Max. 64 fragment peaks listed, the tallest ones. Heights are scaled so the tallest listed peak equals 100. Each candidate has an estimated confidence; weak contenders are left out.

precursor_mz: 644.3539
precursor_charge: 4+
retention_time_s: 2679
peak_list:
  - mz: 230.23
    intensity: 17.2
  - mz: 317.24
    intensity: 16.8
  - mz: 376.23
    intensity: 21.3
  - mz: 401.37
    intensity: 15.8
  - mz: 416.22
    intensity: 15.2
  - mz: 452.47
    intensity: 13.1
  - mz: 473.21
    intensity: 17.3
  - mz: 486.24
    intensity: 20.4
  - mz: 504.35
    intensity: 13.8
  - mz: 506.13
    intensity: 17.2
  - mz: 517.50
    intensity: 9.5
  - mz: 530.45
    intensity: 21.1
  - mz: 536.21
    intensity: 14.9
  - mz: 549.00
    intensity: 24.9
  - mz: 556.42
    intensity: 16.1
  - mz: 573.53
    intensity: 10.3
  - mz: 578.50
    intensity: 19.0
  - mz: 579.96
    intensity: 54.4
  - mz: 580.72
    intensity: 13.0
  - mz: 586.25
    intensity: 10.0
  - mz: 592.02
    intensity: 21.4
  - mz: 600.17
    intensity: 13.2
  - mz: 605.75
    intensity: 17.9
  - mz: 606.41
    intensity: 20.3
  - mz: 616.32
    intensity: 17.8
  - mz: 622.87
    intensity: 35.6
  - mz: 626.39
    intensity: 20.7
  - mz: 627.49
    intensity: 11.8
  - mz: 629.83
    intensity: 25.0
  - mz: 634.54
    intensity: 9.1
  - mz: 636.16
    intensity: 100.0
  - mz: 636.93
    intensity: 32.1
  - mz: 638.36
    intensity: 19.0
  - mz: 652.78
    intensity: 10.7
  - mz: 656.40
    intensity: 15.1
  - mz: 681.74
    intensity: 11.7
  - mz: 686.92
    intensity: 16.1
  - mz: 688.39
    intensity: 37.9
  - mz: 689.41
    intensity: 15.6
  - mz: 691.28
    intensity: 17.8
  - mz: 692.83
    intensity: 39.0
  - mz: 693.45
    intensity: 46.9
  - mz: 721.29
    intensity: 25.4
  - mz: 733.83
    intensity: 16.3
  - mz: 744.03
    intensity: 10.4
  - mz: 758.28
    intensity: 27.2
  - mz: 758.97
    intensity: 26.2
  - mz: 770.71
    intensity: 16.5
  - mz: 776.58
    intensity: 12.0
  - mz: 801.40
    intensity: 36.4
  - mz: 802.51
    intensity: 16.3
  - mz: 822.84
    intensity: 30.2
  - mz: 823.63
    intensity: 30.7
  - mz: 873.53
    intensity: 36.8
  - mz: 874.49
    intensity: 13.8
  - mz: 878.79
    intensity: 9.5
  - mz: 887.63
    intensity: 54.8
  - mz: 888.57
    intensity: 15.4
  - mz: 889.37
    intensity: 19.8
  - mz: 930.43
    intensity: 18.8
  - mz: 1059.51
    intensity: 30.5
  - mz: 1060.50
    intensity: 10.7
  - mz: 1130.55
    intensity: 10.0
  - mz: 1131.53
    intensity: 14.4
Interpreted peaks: 688.39 [y3], 801.40 [y4], 401.37 [y4^2], 930.43 [y5], 1059.51 [y6], 652.78 [y8^2], 636.16 [b9^2], 692.83 [b10^2], 887.63 [b13^2], 758.28 [b11^2 or y10^2], 822.84 [b12^2 or y11^2], 689.41 [y3 isotope], 802.51 [y4 isotope]
Top hit: (tmt)-TM(ox)EINPENPIMEELRK(tmt)R [more likely than not, 80%]; alternatively (tmt)-TMEINPENPIM(ox)EELRK(tmt)R [less likely, 15%]
Protein: Uncharacterized protein (Q922F6); Residues: 397-413; Neutral mass: 2573.386 Da

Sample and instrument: The sample originates from Mus musculus. Cleavage enzyme: trypsin. Instrument and fragmentation method: LTQ Orbitrap Velos, CID. Expect fragment mass errors of up to 0.5 m/z.